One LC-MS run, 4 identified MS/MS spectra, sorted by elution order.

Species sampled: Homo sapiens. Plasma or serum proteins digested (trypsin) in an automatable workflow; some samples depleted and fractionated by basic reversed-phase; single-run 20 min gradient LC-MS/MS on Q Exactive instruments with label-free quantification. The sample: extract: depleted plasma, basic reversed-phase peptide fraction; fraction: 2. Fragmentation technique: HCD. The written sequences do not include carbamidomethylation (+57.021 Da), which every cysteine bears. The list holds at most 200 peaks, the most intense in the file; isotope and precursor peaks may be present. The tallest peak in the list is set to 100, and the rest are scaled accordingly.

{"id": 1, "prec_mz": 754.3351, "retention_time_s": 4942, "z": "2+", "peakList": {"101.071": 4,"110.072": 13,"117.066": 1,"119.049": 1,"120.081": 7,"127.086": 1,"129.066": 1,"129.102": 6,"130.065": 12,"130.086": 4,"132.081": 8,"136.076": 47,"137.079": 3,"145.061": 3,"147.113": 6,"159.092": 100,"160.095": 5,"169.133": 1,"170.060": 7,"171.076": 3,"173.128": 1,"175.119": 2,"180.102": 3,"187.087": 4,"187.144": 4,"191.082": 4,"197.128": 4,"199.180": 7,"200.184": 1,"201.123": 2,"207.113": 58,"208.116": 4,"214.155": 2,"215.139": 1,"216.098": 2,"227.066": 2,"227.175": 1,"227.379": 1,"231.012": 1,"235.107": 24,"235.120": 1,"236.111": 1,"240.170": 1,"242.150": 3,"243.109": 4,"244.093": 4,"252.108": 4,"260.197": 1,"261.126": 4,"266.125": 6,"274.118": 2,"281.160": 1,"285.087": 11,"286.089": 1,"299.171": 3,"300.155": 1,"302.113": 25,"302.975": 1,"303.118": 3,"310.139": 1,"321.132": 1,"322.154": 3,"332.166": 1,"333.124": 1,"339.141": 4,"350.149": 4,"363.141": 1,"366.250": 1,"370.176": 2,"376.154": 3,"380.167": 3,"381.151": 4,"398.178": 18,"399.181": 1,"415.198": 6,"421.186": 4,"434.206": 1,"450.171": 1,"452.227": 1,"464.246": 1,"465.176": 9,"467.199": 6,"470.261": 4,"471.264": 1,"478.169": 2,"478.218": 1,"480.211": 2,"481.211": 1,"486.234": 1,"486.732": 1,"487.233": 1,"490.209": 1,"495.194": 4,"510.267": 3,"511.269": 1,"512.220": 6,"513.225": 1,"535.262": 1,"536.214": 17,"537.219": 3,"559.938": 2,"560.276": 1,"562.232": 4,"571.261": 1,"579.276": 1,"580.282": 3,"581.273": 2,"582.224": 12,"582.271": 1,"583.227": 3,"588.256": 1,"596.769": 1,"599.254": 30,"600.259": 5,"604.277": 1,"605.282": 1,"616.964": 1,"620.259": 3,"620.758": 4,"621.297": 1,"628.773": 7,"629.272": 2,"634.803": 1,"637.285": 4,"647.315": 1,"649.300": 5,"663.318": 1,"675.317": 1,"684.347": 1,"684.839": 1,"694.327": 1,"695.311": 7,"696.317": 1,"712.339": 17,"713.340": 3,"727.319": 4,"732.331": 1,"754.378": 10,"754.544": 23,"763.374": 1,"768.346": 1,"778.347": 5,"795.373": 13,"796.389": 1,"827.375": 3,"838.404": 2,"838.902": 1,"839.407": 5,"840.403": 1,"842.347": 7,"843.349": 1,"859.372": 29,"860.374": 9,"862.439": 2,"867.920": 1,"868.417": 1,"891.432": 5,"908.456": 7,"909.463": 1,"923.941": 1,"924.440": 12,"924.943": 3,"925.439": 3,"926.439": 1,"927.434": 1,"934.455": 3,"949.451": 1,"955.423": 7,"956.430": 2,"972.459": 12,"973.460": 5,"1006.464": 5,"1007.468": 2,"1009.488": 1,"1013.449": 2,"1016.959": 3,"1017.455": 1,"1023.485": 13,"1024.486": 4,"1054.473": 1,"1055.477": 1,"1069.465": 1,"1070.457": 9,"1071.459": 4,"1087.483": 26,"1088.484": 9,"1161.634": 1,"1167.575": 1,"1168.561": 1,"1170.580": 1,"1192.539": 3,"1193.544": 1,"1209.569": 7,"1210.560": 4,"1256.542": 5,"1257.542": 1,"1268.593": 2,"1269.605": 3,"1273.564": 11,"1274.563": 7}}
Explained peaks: y3 +HQN at 398.178; y4 +N at 512.220; y5 +S at 599.254; y6 +I at 712.339; y7 +M[Oxidation] at 859.372; y8 +I at 972.459; y9 +D at 1087.483; y10 +W at 1273.564; y10^2 at 637.285; b2 +AY at 235.107; b3 +W at 421.186; b4 +D at 536.214; b5 +I at 649.300; y2-18 at 243.109; y2-17 at 244.093; y3-18 at 380.167; y3-17 at 381.151; y4-17 at 495.194; y5-17 at 582.224; y6-18 at 694.327; y6-17 at 695.311; y7-64 at 795.373; y7-17 at 842.347; y8-64 at 908.456; y8-17 at 955.423; y8-17^2 at 478.218; y9-64 at 1023.485; y9-18 at 1069.465; y9-17 at 1070.457; y10-64 at 1209.569; y10-17 at 1256.542; y10-64^2 at 605.282; y10-17^2 at 628.773; b6-64 at 732.331; a2 at 207.113; internal-IS-28 at 173.128; internal-IS at 201.123; internal-NH at 252.108; internal-IM[Oxidation] at 261.126; internal-HQ at 266.125; internal-WD-28 at 274.118; internal-WD at 302.113; internal-SNH-18 at 321.132; internal-YW-28 at 322.154; internal-SNH at 339.141; internal-YW at 350.149; internal-DIM[Oxidation] at 376.154; internal-WDI at 415.198; internal-ISNH at 452.227; internal-YWD at 465.176; internal-SNHQ at 467.199; internal-WDIM[Oxidation] at 562.232; imm. Q at 101.071; imm. H at 110.072; imm. Y at 136.076; imm. W at 159.092; imm. Y iso1 at 137.079; imm. W iso1 at 160.095; a2 iso1 at 208.116; b2 iso1 at 236.111; internal-WD iso1 at 303.118; y3 iso1 at 399.181; y4 iso1 at 513.225; b4 iso1 at 537.219; y5-17 iso1 at 583.227; y5 iso1 at 600.259; y10-17^2 iso1 at 629.272; y6-17 iso1 at 696.317; y6 iso1 at 713.340; y7-17 iso1 at 843.349; y7 iso1 at 860.374; y8-64 iso1 at 909.463; y8-17 iso1 at 956.430; y8 iso1 at 973.460; y9-64 iso1 at 1024.486; y9-17 iso1 at 1071.459; y9 iso1 at 1088.484; y10-17 iso1 at 1257.542; y10 iso1 at 1274.563
Best hit: AYWDIM[Oxidation]ISNHQN
Assignment confidence: 99%
Protein: Serum amyloid A-4 protein (SAA4, P35542); Measured neutral mass: 1506.656 Da

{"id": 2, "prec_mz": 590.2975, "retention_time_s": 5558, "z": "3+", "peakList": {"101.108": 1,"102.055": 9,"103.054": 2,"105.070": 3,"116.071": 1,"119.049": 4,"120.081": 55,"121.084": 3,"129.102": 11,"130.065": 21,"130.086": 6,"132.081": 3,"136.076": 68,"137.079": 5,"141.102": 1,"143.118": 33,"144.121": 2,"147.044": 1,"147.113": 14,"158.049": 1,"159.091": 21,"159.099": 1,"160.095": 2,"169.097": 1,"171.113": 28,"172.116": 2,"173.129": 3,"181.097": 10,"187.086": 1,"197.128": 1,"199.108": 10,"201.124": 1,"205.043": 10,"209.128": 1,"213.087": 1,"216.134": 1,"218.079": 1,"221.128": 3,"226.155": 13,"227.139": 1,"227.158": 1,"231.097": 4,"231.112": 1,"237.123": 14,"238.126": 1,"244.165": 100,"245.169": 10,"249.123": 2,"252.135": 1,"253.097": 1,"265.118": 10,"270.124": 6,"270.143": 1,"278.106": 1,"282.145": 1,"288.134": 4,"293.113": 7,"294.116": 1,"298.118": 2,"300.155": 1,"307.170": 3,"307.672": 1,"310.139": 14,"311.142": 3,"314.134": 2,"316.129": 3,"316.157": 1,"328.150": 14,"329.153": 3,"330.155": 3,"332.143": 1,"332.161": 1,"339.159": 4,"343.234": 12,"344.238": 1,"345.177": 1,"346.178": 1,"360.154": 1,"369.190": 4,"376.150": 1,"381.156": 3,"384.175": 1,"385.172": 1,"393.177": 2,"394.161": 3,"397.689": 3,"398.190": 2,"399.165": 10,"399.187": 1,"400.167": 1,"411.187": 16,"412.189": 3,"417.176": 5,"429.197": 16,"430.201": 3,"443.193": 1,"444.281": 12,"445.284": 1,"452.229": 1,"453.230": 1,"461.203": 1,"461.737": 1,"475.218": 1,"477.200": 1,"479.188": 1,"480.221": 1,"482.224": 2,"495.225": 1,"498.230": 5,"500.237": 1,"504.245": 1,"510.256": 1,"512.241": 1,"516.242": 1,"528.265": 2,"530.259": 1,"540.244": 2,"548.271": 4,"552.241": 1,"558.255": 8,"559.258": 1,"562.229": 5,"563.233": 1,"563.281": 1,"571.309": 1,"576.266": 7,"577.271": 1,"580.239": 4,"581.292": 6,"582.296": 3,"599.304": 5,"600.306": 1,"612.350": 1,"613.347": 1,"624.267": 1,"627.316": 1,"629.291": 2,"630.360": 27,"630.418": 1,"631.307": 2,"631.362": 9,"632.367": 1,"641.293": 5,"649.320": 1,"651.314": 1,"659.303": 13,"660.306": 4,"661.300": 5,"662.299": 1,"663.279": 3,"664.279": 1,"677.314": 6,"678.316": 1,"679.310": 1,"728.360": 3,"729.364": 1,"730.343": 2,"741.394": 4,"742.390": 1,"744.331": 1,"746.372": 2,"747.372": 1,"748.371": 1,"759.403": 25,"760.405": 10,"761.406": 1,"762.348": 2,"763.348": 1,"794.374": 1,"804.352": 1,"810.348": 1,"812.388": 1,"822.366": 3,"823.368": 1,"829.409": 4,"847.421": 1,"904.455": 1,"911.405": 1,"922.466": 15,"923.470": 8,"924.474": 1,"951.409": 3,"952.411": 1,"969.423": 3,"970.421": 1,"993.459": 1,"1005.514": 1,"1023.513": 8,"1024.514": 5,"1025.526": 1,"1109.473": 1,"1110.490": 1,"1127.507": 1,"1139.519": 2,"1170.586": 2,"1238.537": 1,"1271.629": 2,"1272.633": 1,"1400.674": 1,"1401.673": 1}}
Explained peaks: y1 +K at 147.113; y2 +P at 244.165; y3 +V at 343.234; y4 +T at 444.281; y5 +W at 630.360; y6 +E at 759.403; y7 +Y at 922.466; y7^2 at 461.737; y8 +T at 1023.513; y9 +F at 1170.586; y10 +T at 1271.629; y11 +E at 1400.674; b2 +VA at 171.113; b6 at 599.304; b7 +F at 746.372; b8 +T at 847.421; b10 +YE at 1139.519; y1-18 at 129.102; y1-17 at 130.086; y2-18 at 226.155; y2-17 at 227.139; y5-18 at 612.350; y5-17^2 at 307.170; y6-18 at 741.394; y7-18 at 904.455; y10-18^2 at 627.316; b6-18 at 581.292; b7-18 at 728.360; b8-18 at 829.409; a2 at 143.118; a6 at 571.309; internal-AP-28 at 141.102; internal-AP at 169.097; internal-TV-28 at 173.129; internal-PT-18 at 181.097; internal-VP at 197.128; internal-PT at 199.108; internal-TV at 201.124; internal-TE-18 at 213.087; internal-TF-28 at 221.128; internal-TE at 231.097; internal-TF-18 at 231.112; internal-TY-28 at 237.123; internal-TF at 249.123; internal-APT-18 at 252.135; internal-TY at 265.118; internal-WT-18 at 270.124; internal-APT at 270.143; internal-WT at 288.134; internal-YE at 293.113; internal-EW-18 at 298.118; internal-PTE-18 at 310.139; internal-TET-18 at 314.134; internal-EW at 316.129; internal-PTE at 328.150; internal-TET at 332.143; internal-TYE-18 at 376.150; internal-TYE at 394.161; internal-EWT-18 at 399.165; internal-APTE at 399.187; internal-FTY at 412.189; internal-EWT at 417.176; internal-PTET at 429.197; internal-YEW at 479.188; internal-EWTV at 516.242; internal-PTETF at 576.266; internal-TYEW at 580.239; internal-PTETFT at 677.314; imm. K at 101.108; imm. E at 102.055; imm. F at 120.081; imm. Y at 136.076; imm. W at 159.091; imm. F iso1 at 121.084; imm. Y iso1 at 137.079; a2 iso1 at 144.121; imm. W iso1 at 160.095; b2 iso1 at 172.116; y2-18 iso1 at 227.158; internal-TY-28 iso1 at 238.126; y2 iso1 at 245.169; internal-YE iso1 at 294.116; y5-17^2 iso1 at 307.672; internal-PTE-18 iso1 at 311.142; internal-PTE iso1 at 329.153; y3 iso1 at 344.238; internal-EWT-18 iso1 at 400.167; internal-PTET iso1 at 430.201; y4 iso1 at 445.284; internal-PTETF iso1 at 577.271; b6-18 iso1 at 582.296; b6 iso1 at 600.306; y5 iso1 at 631.362; y5 iso2 at 632.367; internal-PTETFT iso1 at 678.316; b7-18 iso1 at 729.364; b7 iso1 at 747.372; b7 iso2 at 748.371; y6 iso1 at 760.405; y6 iso2 at 761.406; y7 iso1 at 923.470; y7 iso2 at 924.474; y8 iso1 at 1024.514; y8 iso2 at 1025.526; y10 iso1 at 1272.633; y11 iso1 at 1401.673
Best hit: VAPTETFTYEWTVPK
Assignment confidence: 99%
Protein: Ceruloplasmin (CP, P00450); Measured neutral mass: 1767.871 Da

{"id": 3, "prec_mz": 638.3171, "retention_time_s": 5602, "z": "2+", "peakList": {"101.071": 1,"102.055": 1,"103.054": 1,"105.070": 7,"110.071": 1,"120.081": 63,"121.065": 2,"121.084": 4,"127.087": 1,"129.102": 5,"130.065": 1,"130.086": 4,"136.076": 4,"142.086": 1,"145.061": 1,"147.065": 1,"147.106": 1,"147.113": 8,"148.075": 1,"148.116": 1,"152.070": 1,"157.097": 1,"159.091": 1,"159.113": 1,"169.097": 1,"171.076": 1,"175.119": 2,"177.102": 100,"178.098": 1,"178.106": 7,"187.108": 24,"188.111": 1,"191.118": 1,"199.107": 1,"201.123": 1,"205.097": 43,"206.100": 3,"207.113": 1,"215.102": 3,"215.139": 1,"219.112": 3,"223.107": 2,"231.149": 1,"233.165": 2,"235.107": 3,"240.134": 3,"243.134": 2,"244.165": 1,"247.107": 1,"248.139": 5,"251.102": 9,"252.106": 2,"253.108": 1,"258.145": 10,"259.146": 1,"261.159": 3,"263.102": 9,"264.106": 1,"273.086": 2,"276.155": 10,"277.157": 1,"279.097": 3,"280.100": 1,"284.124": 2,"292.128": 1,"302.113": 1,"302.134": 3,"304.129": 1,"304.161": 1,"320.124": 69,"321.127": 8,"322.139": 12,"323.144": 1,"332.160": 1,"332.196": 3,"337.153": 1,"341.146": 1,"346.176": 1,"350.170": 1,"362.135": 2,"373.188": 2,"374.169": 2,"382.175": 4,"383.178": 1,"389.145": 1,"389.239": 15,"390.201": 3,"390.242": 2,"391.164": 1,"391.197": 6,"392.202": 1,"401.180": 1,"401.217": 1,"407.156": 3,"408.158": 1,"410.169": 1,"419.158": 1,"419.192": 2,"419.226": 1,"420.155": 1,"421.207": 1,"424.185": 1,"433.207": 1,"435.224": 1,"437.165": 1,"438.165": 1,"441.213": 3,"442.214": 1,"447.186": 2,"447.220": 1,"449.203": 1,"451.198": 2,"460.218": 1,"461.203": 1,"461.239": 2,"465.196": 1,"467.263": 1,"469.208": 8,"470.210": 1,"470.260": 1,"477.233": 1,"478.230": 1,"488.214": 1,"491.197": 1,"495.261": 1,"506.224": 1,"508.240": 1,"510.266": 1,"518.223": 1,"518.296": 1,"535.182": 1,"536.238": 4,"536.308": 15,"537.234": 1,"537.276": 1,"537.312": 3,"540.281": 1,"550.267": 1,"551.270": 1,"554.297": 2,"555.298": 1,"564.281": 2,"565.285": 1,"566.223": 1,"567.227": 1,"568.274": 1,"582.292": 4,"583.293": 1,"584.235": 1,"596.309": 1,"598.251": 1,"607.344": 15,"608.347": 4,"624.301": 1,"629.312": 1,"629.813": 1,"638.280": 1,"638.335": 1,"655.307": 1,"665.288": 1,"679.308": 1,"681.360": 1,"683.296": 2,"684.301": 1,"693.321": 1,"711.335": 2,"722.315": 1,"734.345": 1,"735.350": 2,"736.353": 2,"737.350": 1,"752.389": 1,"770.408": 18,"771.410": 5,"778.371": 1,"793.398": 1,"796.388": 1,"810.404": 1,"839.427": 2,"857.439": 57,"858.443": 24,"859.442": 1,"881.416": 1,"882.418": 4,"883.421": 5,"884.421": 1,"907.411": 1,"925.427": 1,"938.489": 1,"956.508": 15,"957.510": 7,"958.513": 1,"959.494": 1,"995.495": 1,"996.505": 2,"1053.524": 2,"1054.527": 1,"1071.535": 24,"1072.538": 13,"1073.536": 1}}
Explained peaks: y1 +K at 147.113; y2 +E at 276.155; y3 +L at 389.239; y4 +F at 536.308; y5 +A at 607.344; y6 +Y at 770.408; y7 +S at 857.439; y8 +V at 956.508; y9 +D at 1071.535; b2 +GF at 205.097; b3 +D at 320.124; b4 +V at 419.192; b5 +S at 506.224; y1-18 at 129.102; y1-17 at 130.086; y2-18 at 258.145; y4-18 at 518.296; y7-18 at 839.427; y8-18 at 938.489; y9-18 at 1053.524; b3-18 at 302.113; b4-18 at 401.180; b5-18 at 488.214; b7-18 at 722.315; a2 at 177.102; a3 at 292.128; a4 at 391.197; a5 at 478.230; parent-18^2 at 629.312; internal-VS-28 at 159.113; internal-VS-18 at 169.097; internal-VS at 187.108; internal-AF-28 at 191.118; internal-YA-28 at 207.113; internal-DV at 215.102; internal-LE-28 at 215.139; internal-AF at 219.112; internal-SY-28 at 223.107; internal-FL-28 at 233.165; internal-YA at 235.107; internal-LE at 243.134; internal-SY at 251.102; internal-FL at 261.159; internal-FD at 263.102; internal-DVS-18 at 284.124; internal-DVS at 302.134; internal-SYA-18 at 304.129; internal-SYA at 322.139; internal-VSY-18 at 332.160; internal-AFL at 332.196; internal-VSY at 350.170; internal-YAF at 382.175; internal-FLE at 390.201; internal-VSYA at 421.207; internal-FDVS at 449.203; internal-AFLE at 461.239; internal-DVSY at 465.196; internal-SYAF at 469.208; internal-YAFL at 495.261; imm. E at 102.055; imm. F at 120.081; imm. Y at 136.076; imm. F iso1 at 121.084; y1 iso1 at 148.116; a2 iso1 at 178.106; internal-VS iso1 at 188.111; b2 iso1 at 206.100; internal-SY iso1 at 252.106; internal-SY iso2 at 253.108; y2-18 iso1 at 259.146; internal-FD iso1 at 264.106; y2 iso1 at 277.157; b3 iso1 at 321.127; internal-SYA iso1 at 323.144; internal-YAF iso1 at 383.178; y3 iso1 at 390.242; a4 iso1 at 392.202; internal-SYAF iso1 at 470.210; y4 iso1 at 537.312; y5 iso1 at 608.347; parent-18^2 iso1 at 629.813; y6 iso1 at 771.410; y7 iso1 at 858.443; y7 iso2 at 859.442; y8 iso1 at 957.510; y8 iso2 at 958.513; y9-18 iso1 at 1054.527; y9 iso1 at 1072.538; y9 iso2 at 1073.536
Best hit: GFDVSYAFLEK
Assignment confidence: 99%
Protein: Inter-alpha-trypsin inhibitor heavy chain H4 (ITIH4, Q14624); Measured neutral mass: 1274.620 Da

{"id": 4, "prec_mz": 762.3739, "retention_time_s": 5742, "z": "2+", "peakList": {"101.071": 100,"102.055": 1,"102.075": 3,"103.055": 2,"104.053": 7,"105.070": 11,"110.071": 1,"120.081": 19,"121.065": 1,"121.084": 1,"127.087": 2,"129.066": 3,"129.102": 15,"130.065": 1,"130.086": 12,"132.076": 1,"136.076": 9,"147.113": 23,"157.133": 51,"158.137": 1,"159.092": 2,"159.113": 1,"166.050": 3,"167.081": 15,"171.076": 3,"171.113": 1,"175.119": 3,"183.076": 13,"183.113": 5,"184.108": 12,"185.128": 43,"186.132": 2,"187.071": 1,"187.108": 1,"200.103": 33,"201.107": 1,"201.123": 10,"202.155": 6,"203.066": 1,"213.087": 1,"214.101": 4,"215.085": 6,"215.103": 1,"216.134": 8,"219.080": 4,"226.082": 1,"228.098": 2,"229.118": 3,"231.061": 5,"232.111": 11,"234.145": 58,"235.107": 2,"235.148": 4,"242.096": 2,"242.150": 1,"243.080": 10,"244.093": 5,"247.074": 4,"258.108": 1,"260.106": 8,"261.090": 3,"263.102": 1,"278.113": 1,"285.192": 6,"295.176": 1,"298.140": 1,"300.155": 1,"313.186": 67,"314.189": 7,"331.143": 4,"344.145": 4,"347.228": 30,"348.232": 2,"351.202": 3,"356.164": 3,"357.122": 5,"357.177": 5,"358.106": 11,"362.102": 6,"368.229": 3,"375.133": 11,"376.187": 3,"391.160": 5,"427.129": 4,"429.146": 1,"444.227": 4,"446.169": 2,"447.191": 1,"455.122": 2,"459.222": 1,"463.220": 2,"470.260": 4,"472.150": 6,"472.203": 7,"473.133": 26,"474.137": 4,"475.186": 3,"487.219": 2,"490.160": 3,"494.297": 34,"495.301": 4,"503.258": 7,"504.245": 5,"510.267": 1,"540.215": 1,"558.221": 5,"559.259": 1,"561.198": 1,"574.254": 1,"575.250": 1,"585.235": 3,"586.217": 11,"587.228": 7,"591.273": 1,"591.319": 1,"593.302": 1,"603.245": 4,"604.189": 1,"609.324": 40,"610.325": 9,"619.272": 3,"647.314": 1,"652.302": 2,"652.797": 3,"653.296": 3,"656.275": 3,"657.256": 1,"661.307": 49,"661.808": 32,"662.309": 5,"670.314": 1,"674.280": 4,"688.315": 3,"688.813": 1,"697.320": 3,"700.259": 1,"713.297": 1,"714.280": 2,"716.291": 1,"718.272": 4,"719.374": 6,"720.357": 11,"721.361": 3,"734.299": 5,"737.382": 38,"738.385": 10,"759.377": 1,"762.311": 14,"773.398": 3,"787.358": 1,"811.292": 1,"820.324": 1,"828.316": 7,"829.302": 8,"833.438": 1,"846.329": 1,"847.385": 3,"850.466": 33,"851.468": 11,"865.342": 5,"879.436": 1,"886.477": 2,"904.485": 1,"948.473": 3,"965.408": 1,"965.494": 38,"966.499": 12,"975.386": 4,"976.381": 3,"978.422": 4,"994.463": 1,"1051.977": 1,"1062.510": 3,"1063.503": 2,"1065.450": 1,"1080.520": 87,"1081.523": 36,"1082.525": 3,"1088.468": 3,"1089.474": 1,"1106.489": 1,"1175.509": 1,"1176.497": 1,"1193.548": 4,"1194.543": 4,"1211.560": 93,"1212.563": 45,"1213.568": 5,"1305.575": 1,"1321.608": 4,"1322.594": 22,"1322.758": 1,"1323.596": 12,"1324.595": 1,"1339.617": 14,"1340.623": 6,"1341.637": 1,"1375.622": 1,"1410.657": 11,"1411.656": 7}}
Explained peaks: y1 +K at 147.113; y2 +S at 234.145; y3 +L at 347.228; y4 +F at 494.297; y5 +D at 609.324; y6 +Q at 737.382; y7 +L at 850.466; y8 +D at 965.494; y9 +D at 1080.520; y10 +M at 1211.560; y11 +Q at 1339.617; y11^2 at 670.314; y12 +A at 1410.657; b2 +LA at 185.128; b3 +Q at 313.186; b4 +M at 444.227; b5 +D at 559.259; b6 +D at 674.280; b7 +L at 787.358; y1-18 at 129.102; y1-17 at 130.086; y2-18 at 216.134; y5-18 at 591.319; y6-18 at 719.374; y6-17 at 720.357; y7-17 at 833.438; y8-17 at 948.473; y9-18 at 1062.510; y10-18 at 1193.548; y10-17 at 1194.543; y11-18 at 1321.608; y11-17 at 1322.594; y11-18^2 at 661.307; y12-17^2 at 697.320; b3-18 at 295.176; b6-18 at 656.275; b6-17 at 657.256; a2 at 157.133; a3 at 285.192; internal-LS-18 at 183.113; internal-AQ at 200.103; internal-LS at 201.123; internal-DD-28 at 203.066; internal-MD-28 at 219.080; internal-DL at 229.118; internal-DD at 231.061; internal-QM-28 at 232.111; internal-DF-28 at 235.107; internal-LQ at 242.150; internal-QD at 244.093; internal-MD at 247.074; internal-QM at 260.106; internal-DF at 263.102; internal-AQM at 331.143; internal-DDL at 344.145; internal-DLQ at 357.177; internal-MDD at 362.102; internal-QMD at 375.133; internal-DFL at 376.187; internal-QDF at 391.160; internal-AQMD at 446.169; internal-DFLS at 463.220; internal-DDLQ at 472.203; internal-MDDL at 475.186; internal-QMDD at 490.160; internal-LQDF at 504.245; imm. Q at 101.071; imm. M at 104.053; imm. F at 120.081; imm. Q iso1 at 102.075; imm. F iso1 at 121.084; a2 iso1 at 158.137; b2 iso1 at 186.132; internal-AQ iso1 at 201.107; y2 iso1 at 235.148; b3 iso1 at 314.189; y3 iso1 at 348.232; y4 iso1 at 495.301; y5 iso1 at 610.325; y11-18^2 iso1 at 661.808; y11-18^2 iso2 at 662.309; y6-17 iso1 at 721.361; y6 iso1 at 738.385; y7 iso1 at 851.468; y8 iso1 at 966.499; y9 iso1 at 1081.523; y9 iso2 at 1082.525; y10 iso1 at 1212.563; y10 iso2 at 1213.568; y11-17 iso1 at 1323.596; y11-17 iso2 at 1324.595; y11 iso1 at 1340.623; y11 iso2 at 1341.637; y12 iso1 at 1411.656
Best hit: LAQMDDLQDFLSK
Assignment confidence: 99%
Protein: Inter-alpha-trypsin inhibitor heavy chain H2 (ITIH2, P19823); Measured neutral mass: 1522.733 Da